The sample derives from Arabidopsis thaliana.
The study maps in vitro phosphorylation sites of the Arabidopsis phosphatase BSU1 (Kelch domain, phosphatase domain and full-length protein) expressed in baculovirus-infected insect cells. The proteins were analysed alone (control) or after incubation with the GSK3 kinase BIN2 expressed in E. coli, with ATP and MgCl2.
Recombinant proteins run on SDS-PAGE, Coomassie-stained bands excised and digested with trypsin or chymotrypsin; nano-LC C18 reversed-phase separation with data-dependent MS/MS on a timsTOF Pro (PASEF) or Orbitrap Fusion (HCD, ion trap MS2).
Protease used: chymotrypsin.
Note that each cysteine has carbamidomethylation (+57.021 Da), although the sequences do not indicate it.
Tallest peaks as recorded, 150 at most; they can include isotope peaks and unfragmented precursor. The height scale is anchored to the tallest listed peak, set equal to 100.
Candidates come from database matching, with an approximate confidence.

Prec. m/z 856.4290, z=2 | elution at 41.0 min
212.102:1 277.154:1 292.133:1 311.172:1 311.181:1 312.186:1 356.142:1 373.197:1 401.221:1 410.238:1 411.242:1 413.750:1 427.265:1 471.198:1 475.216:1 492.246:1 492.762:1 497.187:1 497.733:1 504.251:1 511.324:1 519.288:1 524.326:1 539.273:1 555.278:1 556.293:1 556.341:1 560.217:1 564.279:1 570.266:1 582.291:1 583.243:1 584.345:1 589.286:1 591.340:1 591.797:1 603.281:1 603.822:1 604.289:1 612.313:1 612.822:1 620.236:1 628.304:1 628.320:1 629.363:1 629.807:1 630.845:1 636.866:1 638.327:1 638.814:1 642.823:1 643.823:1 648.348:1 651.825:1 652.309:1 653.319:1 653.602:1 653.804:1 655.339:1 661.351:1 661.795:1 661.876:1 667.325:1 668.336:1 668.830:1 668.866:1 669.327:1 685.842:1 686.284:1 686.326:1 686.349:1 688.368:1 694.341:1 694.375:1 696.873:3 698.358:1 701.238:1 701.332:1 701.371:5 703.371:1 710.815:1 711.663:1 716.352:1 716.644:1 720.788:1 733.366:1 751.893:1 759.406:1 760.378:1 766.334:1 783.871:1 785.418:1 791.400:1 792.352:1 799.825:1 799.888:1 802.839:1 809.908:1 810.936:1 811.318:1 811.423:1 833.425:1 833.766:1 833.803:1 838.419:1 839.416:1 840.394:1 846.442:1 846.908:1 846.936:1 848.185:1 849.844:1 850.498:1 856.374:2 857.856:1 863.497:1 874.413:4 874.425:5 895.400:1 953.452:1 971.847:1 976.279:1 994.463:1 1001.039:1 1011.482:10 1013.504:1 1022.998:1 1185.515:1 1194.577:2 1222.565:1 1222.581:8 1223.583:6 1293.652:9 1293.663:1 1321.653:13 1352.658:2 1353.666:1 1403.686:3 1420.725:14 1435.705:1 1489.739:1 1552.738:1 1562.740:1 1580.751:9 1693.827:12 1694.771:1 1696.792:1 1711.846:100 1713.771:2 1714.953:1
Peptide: QLMRVMDHPNVVCL
Assignment confidence: 0.90
Chemical formula: C72H122N22O20S3 | Error: +3.9 ppm | Backbone bonds with an ion: 8 of 13 | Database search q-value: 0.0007 | Measured neutral mass: 1710.843 Da
Fragment matches: 292.133 y2 | 311.172 internal PNV | 373.197 b3 | 410.238 internal PNVV | 411.242 internal PNVV isotope | 497.733 b8-NH3^2 | 603.281 b10-NH3^2 | 701.371 y6 | 759.406 b6 | 783.871 y13-NH3^2 | 838.419 y7 | 839.416 y7 isotope | 874.425 b7 | 953.452 y8 | 994.463 b8-NH3 | 1011.482 b8 | 1222.581 b10 | 1223.583 b10 isotope | 1293.652 a11 | 1321.653 b11 | 1403.686 b12-NH3 | 1420.725 b12 | 1562.740 b13-H2O | 1580.751 b13 | 1711.846 prec